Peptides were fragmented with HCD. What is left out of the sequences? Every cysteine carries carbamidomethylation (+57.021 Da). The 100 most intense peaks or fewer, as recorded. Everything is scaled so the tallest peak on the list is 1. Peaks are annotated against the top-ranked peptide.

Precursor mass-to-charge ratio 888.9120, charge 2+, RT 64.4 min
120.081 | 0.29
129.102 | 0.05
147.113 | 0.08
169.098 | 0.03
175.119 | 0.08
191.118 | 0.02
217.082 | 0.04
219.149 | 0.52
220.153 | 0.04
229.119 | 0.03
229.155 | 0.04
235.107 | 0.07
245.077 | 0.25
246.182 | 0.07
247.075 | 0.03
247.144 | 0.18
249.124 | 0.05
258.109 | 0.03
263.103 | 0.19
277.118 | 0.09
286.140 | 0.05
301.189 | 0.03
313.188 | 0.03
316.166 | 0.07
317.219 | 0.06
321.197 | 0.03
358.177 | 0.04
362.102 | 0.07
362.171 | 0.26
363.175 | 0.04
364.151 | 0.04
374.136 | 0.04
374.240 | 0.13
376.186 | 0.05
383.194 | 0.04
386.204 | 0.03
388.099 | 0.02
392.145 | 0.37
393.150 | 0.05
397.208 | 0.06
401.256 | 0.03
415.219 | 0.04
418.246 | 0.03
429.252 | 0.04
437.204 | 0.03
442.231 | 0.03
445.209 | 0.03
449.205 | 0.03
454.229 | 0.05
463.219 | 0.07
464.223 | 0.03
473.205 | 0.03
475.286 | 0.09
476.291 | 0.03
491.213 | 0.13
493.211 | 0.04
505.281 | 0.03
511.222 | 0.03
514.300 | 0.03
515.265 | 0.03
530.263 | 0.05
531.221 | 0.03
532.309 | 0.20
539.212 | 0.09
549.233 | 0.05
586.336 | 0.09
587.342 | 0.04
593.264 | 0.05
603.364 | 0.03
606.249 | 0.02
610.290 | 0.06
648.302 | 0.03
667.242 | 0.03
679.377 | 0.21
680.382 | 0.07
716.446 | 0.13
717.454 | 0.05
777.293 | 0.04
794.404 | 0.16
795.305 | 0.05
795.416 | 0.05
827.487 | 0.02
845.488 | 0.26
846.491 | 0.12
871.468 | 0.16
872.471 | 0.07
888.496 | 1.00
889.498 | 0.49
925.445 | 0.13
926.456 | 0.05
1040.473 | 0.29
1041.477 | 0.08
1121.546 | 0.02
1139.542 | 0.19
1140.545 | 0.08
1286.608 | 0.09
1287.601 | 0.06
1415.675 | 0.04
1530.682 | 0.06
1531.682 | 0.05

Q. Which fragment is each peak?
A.
mz,ion
147.113,y1 +K
246.182,y2 +V
317.219,y3 +A
374.240,y4 +G
475.286,y5 +T
532.309,y6 +G
679.377,y7 +F
794.404,y8 +D
925.445,y9 +M
1040.473,y10 +D
1139.542,y11 +V
1286.608,y12 +F
1530.682,y14 +DE
247.144,b2 +VF
362.171,b3 +D
491.213,b4 +E
129.102,y1-H2O
229.155,y2-NH3
514.300,y6-H2O
473.205,b4-H2O
219.149,a2
463.219,a4
217.082,int. DE-CO
235.107,int. FD-CO
245.077,int. DE
247.075,int. DM
249.124,int. EF-CO
263.103,int. FD
277.118,int. EF
358.177,int. EFV-H2O
362.102,int. DMD
374.136,int. FDE-H2O
376.186,int. EFV
392.145,int. FDE
493.211,int. FVDM
539.212,int. FDEF
120.081,imm. F
220.153,a2+i
363.175,b3+i
393.150,int. FDE+i
464.223,a4+i
476.291,y5+i
680.382,y7+i
926.456,y9+i
1041.477,y10+i
1140.545,y11+i
1287.601,y12+i
1531.682,y14+i

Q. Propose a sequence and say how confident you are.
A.
1. VFDEFVDMDFGTGAVK | high, 99%

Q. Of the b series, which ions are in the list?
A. b2, b3 and b4.

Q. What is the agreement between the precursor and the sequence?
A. Referenced to the computed m/z of 888.9111, the error is +1.0 ppm.